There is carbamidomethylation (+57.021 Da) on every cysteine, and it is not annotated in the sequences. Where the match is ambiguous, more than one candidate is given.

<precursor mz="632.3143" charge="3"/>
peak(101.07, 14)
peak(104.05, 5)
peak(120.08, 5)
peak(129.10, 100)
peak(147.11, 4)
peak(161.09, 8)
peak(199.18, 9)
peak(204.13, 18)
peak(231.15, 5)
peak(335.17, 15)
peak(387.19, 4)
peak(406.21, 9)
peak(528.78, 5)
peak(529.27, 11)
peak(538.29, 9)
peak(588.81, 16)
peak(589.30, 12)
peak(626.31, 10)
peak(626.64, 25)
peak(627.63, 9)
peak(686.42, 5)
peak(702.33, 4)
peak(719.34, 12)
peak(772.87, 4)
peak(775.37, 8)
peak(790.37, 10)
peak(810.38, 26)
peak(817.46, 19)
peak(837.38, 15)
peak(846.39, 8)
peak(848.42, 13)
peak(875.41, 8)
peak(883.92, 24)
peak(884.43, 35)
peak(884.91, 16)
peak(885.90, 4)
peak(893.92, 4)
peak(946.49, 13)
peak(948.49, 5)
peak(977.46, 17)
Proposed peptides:
1. KFAEQDAKEEANKAMGK (confidence 0.99)
Chemical formula: C80H131N23O28S
Monoisotopic mass: 1893.9255 Da
Protein: Peptidyl-prolyl cis-trans isomerase FKBP5 (FKBP5, Q13451)
Protein positions: 415-431
Precursor neutral mass: 1893.921 Da
Interpreted peaks: 101.07 is imm(Q) | 104.05 is imm(M) | 120.08 is imm(F) | 129.10 is y_1-H2O | 147.11 is y_1 | 204.13 is y_2 | 335.17 is y_3 | 387.19 is int KEE | 406.21 is y_4 | 588.81 is y_11^2 | 626.31 is parent-H2O^3 | 626.64 is parent-NH3^3 | 719.34 is b_6 | 790.37 is b_7 | 810.38 is y_15^2 | 846.39 is b_15^2 | 848.42 is y_8 | 875.41 is y_16-NH3^2 | 883.92 is y_16^2 | 884.43 is y_16^2 iso1 | 977.46 is y_9

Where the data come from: The sample under study is from Homo sapiens. Experimental condition: extract: whole proteome; method: triplex SILAC (light/medium/heavy), basic reversed-phase fractionation, Q Exactive; silac mix: light lenalidomide 1 uM, medium lenalidomide 10 uM, heavy DMSO; fraction: 15. Proteins were proteolysed with trypsin. Spectra were acquired by HCD fragmentation.